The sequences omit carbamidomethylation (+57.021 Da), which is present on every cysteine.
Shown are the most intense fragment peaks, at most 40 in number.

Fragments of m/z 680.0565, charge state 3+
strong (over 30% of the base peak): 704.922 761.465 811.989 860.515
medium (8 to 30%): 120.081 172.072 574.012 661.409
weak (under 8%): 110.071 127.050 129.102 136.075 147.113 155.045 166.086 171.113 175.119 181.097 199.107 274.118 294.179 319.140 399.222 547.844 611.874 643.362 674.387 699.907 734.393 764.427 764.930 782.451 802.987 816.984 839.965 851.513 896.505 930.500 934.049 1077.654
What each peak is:
- 175.119: y1 +R
- 547.844: y9++
- 611.874: y10++ +Q
- 661.409: y11++ +V
- 704.922: y12++ +S
- 761.465: y13++ +L
- 811.989: y14++ +T
- 860.515: y15++ +P
- 574.012: y15+++
- 934.049: y16++ +F
- 172.072: b2 +GN
- 319.140: b3 +F
- 1077.654: y9-NH3
- 802.987: y14-H2O++
- 851.513: y15-H2O++
- 155.045: b2-NH3
- 674.387: precursor-NH3+++
- 171.113: int PT-CO
- 181.097: int PT-H2O
- 199.107: int PT
- 399.222: int PTLS
- 120.081: immonium F
Sequence: GNFPTLSVQPRQIVQVVR
Conf.: 99%
Modified residues: none | Molecular formula: C91H152N28O25 | Mass error: -0.3 ppm | Backbone bonds with an ion: 9 of 17 | Stretches of unproven order: G1-N2, P10-V17

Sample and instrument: The sample: run type: standard. Ions fragmented via HCD. These are synthetic peptides, not a digest.